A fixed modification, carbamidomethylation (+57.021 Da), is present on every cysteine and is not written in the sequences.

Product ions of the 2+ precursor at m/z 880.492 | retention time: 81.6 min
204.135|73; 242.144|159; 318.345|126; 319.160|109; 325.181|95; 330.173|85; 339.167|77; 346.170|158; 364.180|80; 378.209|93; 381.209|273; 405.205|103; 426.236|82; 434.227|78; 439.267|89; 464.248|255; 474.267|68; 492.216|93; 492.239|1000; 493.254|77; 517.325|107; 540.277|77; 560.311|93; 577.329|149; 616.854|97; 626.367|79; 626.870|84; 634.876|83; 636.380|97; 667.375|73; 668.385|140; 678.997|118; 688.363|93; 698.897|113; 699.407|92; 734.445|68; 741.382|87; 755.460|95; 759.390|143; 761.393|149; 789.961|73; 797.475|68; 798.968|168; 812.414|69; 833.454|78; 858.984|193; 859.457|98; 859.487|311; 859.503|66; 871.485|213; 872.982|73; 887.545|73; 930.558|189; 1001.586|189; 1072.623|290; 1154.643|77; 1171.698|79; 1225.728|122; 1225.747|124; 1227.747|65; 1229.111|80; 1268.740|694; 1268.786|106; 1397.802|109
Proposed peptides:
  YSLQPVAAELK[Carbamyl]SLLGK	0.80
Ion assignments: 204.135 is y2, 517.325 is y5, 930.558 is y8, 1001.586 is y9, 1072.623 is y10, 1171.698 is y11, 1268.740 is y12, 634.876 is y12²⁺, 698.897 is y13²⁺, 755.460 is y14²⁺, 798.968 is y15²⁺, 364.180 is b3, 492.239 is b4, 688.363 is b6, 759.390 is b7, 1154.643 is y11-NH3, 626.367 is y12-NH3²⁺, 789.961 is y15-H2O²⁺, 346.170 is b3-H2O, 741.382 is b7-H2O, 812.414 is b8-H2O, 464.248 is a4, 871.485 is p-H2O²⁺, 325.181 is int QPV, 626.870 is y12-NH3²⁺ isotope

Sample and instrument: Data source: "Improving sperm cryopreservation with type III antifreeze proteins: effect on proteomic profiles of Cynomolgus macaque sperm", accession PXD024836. Recorded for this sample: organism: Macaca fascicularis; material: sperm. Proteins were subjected to digestion with trypsin. Tandem mass spectra were obtained on timsTOF Pro.